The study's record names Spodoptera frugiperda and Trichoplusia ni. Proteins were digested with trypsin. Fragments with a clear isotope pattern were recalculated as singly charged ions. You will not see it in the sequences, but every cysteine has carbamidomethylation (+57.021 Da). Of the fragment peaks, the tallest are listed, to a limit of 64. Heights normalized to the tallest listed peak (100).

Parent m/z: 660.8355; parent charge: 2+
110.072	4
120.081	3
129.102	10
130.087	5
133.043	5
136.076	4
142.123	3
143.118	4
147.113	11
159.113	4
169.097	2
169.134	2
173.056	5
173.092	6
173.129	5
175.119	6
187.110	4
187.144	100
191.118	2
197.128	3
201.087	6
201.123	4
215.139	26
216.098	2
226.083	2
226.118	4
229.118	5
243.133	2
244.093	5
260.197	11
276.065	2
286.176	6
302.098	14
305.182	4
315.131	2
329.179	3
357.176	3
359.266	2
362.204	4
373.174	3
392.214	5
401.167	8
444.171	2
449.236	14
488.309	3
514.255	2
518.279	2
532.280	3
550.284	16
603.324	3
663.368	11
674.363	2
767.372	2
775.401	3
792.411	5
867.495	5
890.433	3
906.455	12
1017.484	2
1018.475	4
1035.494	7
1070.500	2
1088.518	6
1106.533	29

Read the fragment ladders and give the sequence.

At charge 2+, a precursor m/z of 660.8355 gives a neutral mass of 1319.656 Da.

The y-ion series, read from the C-terminus, with a start of 19.018 (water plus a proton):
y1 147.113: +128.095 = K
y3 305.182: +158.069 = a gap that may be A + S, or G + T (this step gives no order)
y4 392.214: +87.032 = S
y5 449.236: +57.022 = G
y6 550.284: +101.048 = T
y7 663.368: +113.084 = L/I
y8 792.411: +129.043 = E
y9 906.455: +114.044 = N
y10 1035.494: +129.039 = E
y11 1106.533: +71.039 = A
Taking the last y ion from MH+ leaves 214.13 = a gap that may be L/I + T (this step gives no order)

The b ladder begins at 1.007 (a proton) and is read from the N-terminus:
b2 215.139: +214.132 = a gap that may be L/I + T (this step gives no order)
b3 286.176: +71.037 = A

Reading, N- to C-terminus: {214.132}AENELTGS{158.069}K (unresolved stretches are given as masses). L stands for leucine or isoleucine, which have the same mass.

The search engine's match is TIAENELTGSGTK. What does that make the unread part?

TI accounts for the 214.132 gap (calc. 214.132).
GT accounts for the 158.069 gap (calc. 158.069).
Total: 1319.657 Da calculated, 1319.656 Da from the precursor.

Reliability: 0.99
Annotation:
y1-H2O 129.10
y1-NH3 130.09
y1 147.11
int AE-CO 173.09
a2 187.14
b2-H2O 197.13
int AE 201.09
b2 215.14
int EN-CO 216.10
int EN-H2O 226.08
int EL 243.13
int EN 244.09
b3 286.18
y3 305.18
int AEN 315.13
int NEL 357.18
y4 392.21
int AENE 444.17
y5 449.24
y6 550.28
y7 663.37
y8 792.41
y9 906.46
y10-H2O 1017.48
y10-NH3 1018.48
y10 1035.49
y11-H2O 1088.52
y11 1106.53